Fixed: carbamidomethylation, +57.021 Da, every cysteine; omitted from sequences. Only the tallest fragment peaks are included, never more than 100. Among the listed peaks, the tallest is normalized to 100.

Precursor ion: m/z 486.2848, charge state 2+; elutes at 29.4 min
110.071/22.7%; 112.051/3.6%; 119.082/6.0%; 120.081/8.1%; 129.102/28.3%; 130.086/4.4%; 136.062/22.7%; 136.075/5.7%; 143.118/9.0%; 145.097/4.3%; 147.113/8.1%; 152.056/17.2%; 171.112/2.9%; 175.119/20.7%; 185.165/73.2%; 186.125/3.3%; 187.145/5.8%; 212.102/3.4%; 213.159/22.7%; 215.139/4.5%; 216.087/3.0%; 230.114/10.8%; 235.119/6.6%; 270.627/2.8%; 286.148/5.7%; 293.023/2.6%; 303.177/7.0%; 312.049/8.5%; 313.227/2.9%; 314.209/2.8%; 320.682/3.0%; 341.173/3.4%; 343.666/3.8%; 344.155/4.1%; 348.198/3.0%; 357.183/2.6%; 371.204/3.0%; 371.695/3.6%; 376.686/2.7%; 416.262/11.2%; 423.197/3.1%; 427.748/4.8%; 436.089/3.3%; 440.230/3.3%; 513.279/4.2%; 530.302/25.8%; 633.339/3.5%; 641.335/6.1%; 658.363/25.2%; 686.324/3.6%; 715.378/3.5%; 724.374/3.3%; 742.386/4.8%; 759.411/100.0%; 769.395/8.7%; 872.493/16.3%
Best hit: VLTQNLQR
Match probability: 99%
Elemental formula: C41H74N14O13
Precursor error: -1.0 ppm
Backbone bonds with an ion: 7 of 7
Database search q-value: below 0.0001
Source protein: Pirin-related protein (Rmet_0798, Q1LQ92)
Residues the ladder does not order: none
Peak assignments: 175.12 [y1], 185.17 [a2], 187.15 [LT-CO internal], 212.10 [TQ-H2O internal], 213.16 [b2], 215.14 [LT internal], 230.11 [TQ internal], 286.15 [y2-NH3], 303.18 [y2], 314.21 [b3], 344.16 [TQN internal], 371.20 [y6-H2O++], 371.70 [y6-NH3++], 416.26 [y3], 427.75 [y7-H2O++], 513.28 [y4-NH3], 530.30 [y4], 641.34 [y5-NH3], 658.36 [y5], 742.39 [y6-NH3], 759.41 [y6], 872.49 [y7]

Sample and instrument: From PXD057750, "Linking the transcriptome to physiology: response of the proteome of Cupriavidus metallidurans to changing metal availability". Species of origin: Cupriavidus metallidurans CH34. Cupriavidus metallidurans CH34 and its plasmid-free derivative AE104 were challenged with a toxic metal mix or starved of metals with EDTA and compared with untreated controls. Label-free bottom-up proteomics measured the proteome changes after 3 hours (1.5 cell duplications), in soluble and membrane fractions. The sample: medium: Tris-buffered mineral salt medium with sodium gluconate. The peptides result from digestion with trypsin. Instrument: Orbitrap Exploris 480 (fragmentation by HCD).